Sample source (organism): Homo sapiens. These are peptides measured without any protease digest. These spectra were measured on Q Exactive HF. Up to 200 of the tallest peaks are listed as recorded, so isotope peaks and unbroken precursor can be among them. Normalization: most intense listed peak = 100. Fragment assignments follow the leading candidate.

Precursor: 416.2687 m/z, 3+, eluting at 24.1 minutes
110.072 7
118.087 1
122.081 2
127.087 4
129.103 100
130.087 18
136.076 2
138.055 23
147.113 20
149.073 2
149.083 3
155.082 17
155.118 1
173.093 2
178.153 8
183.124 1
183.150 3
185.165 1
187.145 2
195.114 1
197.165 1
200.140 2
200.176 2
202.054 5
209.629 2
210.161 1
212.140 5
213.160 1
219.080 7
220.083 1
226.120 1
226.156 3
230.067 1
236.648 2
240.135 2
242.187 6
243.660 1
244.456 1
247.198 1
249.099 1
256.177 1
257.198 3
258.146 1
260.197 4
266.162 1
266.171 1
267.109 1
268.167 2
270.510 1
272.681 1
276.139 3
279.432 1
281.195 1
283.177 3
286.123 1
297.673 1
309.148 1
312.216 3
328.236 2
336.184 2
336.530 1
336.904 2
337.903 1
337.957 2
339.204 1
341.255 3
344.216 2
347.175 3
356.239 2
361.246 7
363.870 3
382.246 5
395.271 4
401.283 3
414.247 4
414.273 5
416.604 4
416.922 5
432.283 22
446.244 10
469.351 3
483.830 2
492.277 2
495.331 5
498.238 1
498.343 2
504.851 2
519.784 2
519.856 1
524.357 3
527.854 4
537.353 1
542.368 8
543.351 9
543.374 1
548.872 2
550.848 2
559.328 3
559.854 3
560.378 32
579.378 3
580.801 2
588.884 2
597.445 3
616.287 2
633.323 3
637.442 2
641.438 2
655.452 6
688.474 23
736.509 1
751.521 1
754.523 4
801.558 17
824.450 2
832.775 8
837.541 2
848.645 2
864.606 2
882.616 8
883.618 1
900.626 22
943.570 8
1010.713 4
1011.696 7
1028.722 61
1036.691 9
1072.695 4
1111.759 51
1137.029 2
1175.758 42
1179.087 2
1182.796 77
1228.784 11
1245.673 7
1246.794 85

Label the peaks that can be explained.
147.113: y1
260.197: y2
361.246: y3
432.283: y4
560.378: y5
688.474: y6
801.558: y7
401.283: y7++
900.626: y8
1028.722: y9
1175.758: y10
219.080: b2
347.175: b3
446.244: b4
559.328: b5
344.216: b6++
550.848: b10++
129.103: y1-H2O
130.087: y1-NH3
242.187: y2-H2O
414.273: y4-H2O
542.368: y5-H2O
543.351: y5-NH3
882.616: y8-H2O
1010.713: y9-H2O
1011.696: y9-NH3
1111.759: y10-CH4SO
579.378: y10-H2O++
155.082: b2-CH4SO
283.177: b3-CH4SO
382.246: b4-CH4SO
495.331: b5-CH4SO
751.521: b7-CH4SO
1036.691: b10-CH4SO
1246.794: p
328.236: int(KKA)
341.255: int(KVL)
469.351: int(KVLK)
220.083: b2 13C
543.374: y5-H2O 13C
883.618: y8-H2O 13C

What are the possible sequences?
AM(ox)KVLKKATLK (99%)